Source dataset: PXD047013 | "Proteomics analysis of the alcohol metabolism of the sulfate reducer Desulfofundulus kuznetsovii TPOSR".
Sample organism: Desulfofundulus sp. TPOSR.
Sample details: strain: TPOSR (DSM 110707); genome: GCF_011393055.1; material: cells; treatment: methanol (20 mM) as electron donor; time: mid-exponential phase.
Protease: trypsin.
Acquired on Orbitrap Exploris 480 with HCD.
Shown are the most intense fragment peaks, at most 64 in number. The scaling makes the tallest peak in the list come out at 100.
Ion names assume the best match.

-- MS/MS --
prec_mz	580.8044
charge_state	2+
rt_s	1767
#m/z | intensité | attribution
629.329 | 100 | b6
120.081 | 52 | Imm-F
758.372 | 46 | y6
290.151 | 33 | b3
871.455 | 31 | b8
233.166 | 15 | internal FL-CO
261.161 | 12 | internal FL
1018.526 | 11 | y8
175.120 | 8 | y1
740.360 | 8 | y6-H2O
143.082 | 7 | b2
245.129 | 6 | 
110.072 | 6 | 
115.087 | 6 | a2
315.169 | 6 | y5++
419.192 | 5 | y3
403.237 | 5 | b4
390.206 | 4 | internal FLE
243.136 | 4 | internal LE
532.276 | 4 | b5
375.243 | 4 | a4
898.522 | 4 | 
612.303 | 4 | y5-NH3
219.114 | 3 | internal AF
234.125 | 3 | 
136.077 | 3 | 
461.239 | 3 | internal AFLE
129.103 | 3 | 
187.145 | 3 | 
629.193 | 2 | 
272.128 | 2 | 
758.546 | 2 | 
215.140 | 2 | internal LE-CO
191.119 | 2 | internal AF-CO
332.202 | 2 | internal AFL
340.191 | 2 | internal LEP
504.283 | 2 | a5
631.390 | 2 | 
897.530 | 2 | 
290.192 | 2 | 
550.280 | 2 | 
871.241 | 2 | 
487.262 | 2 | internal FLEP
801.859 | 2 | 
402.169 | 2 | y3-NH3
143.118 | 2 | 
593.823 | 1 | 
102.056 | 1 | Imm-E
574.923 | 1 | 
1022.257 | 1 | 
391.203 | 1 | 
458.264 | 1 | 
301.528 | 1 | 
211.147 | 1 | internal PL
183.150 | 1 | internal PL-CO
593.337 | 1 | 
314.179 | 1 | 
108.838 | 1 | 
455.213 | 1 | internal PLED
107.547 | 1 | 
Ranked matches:
1. AAFLEPLEDR | 99%
Modifications: none; Formula: C52H81N13O17; Calculated monoisotopic mass: 1159.5873 Da; Error: +5.9 ppm; Backbone bonds with an ion: 8 of 9; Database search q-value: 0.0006; Observed mass: 1159.594 Da